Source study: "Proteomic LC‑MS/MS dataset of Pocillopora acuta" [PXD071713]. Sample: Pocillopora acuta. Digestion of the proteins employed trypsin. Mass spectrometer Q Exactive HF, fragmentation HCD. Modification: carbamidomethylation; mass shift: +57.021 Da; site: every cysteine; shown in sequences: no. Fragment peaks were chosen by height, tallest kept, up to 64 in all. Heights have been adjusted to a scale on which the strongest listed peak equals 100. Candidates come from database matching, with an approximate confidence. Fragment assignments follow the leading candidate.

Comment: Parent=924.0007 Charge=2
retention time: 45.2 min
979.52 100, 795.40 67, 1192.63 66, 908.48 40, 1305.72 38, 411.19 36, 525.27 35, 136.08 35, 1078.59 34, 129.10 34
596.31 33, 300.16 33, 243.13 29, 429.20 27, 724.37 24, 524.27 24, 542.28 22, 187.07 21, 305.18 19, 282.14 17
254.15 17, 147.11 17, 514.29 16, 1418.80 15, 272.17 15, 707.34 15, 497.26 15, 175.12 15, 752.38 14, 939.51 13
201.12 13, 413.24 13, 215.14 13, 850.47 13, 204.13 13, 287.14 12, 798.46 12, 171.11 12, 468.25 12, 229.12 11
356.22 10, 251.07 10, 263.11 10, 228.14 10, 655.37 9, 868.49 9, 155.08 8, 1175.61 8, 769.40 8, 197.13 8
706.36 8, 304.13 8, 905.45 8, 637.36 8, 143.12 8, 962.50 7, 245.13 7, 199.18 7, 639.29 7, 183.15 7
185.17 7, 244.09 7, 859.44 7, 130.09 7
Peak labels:
| m/z | ion |
|---|---|
| 129.10 | y1-H2O |
| 130.09 | y1-NH3 |
| 136.08 | immonium Y |
| 143.12 | internal GL-CO |
| 147.11 | y1 |
| 171.11 | internal GL |
| 187.07 | b2 |
| 204.13 | y2 |
| 215.14 | internal LE-CO |
| 228.14 | internal LN |
| 243.13 | internal LE |
| 282.14 | b3-H2O |
| 300.16 | b3 |
| 305.18 | y3 |
| 356.22 | internal LEL |
| 411.19 | b4-H2O |
| 413.24 | internal GLEL |
| 429.20 | b4 |
| 468.25 | y4 |
| 514.29 | a5 |
| 524.27 | b5-H2O |
| 525.27 | y5 |
| 542.28 | b5 |
| 596.31 | y6 |
| 637.36 | b6-H2O |
| 655.37 | b6 |
| 706.36 | y7-H2O |
| 707.34 | y7-NH3 |
| 724.37 | y7 |
| 752.38 | b7-NH3 |
| 795.40 | y8 |
| 850.47 | b8-H2O |
| 868.49 | b8 |
| 908.48 | y9 |
| 939.51 | b9 |
| 962.50 | y10-NH3 |
| 979.52 | y10 |
| 1078.59 | y11 |
| 1175.61 | y12-NH3 |
| 1192.63 | y12 |
| 1305.72 | y13 |
| 1418.80 | y14 |
Possible peptides: {"EGLELLNVAIAQAGYTGK": "very high, 99%"}
Mods: none
Elemental formula: C82H135N21O27
Calculated mass: 1845.9836 Da
Mass error: +1.7 ppm
Matched intensity: 82%
Order not shown by the fragments: E1-G2